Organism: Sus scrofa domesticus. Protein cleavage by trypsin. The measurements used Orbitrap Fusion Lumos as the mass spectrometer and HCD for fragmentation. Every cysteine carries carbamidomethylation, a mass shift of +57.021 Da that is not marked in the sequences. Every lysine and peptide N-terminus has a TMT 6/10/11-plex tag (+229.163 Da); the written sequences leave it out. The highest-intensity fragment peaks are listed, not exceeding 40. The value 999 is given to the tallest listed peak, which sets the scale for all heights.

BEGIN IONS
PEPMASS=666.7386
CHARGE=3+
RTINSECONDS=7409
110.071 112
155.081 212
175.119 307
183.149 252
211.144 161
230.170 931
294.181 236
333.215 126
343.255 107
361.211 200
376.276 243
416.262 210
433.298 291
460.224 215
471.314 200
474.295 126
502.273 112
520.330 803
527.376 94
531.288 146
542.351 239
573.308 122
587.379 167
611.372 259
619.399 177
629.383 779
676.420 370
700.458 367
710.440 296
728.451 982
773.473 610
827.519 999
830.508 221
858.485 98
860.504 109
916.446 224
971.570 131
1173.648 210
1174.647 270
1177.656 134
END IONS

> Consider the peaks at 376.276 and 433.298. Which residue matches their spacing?
Gap: 57.022 | Match: glycine (G) | Residue mass: 57.021

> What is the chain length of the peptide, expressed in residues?
16 residues long.

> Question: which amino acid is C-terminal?
Lysine [K].

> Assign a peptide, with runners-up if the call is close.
{"LQASVVPLTSPGVSGK": 0.99}

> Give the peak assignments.
* 376.28 = y1+
* 433.30 = y2+
* 520.33 = y3+
* 619.40 = y4+
* 676.42 = y5+
* 773.47 = y6+
* 860.50 = y7+
* 343.26 = b1+
* 471.31 = b2+
* 542.35 = b3+
* 629.38 = b4+
* 728.45 = b5+
* 827.52 = b6+
* 611.37 = b4-H2O+
* 710.44 = b5-H2O+
* 700.46 = a5+
* 155.08 = int PG
* 183.15 = int PL-CO
* 211.14 = int PL
* 230.17 = intact tag

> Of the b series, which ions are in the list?
b1, b2, b3, b4, b5 and b6.